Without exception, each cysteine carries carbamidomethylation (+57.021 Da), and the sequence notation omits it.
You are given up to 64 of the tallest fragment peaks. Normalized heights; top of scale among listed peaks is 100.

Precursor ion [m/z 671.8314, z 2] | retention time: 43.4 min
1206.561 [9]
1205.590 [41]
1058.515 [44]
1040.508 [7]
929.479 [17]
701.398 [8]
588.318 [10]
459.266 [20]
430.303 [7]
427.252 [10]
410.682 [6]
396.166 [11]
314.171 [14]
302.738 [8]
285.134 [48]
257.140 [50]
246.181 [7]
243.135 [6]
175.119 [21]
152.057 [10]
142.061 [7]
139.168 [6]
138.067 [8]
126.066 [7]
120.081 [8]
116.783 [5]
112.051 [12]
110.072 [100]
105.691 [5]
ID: HFENNLEGVQR
Match confidence: almost certain
Other contenders: none close
Modifications: none; Theoretical neutral mass: 1341.6426 Da; Mass error: +4.2 ppm; Matched intensity: 74%; Taxon: Caenorhabditis elegans; Precursor neutral mass: 1341.648 Da; Order not fixed by the main ion series: L6-E7, G8-Q10
Fragment ions:
1206.561 [9] = none
1205.590 [41] = y10
1058.515 [44] = y9
1040.508 [7] = y9-H2O
929.479 [17] = y8
701.398 [8] = y6
588.318 [10] = none
459.266 [20] = y4
430.303 [7] = none
427.252 [10] = none
410.682 [6] = none
396.166 [11] = b3-H2O
314.171 [14] = none
302.738 [8] = none
285.134 [48] = b2
257.140 [50] = a2
246.181 [7] = none
243.135 [6] = internal LE
175.119 [21] = y1
152.057 [10] = none
142.061 [7] = none
139.168 [6] = none
138.067 [8] = none
126.066 [7] = none
120.081 [8] = F immonium
116.783 [5] = none
112.051 [12] = none
110.072 [100] = H immonium
105.691 [5] = none

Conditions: Organisms in this study: Caenorhabditis elegans and Homo sapiens. The proteins were cleaved with trypsin. The instrument in this experiment was Q Exactive HF; ions were fragmented by HCD.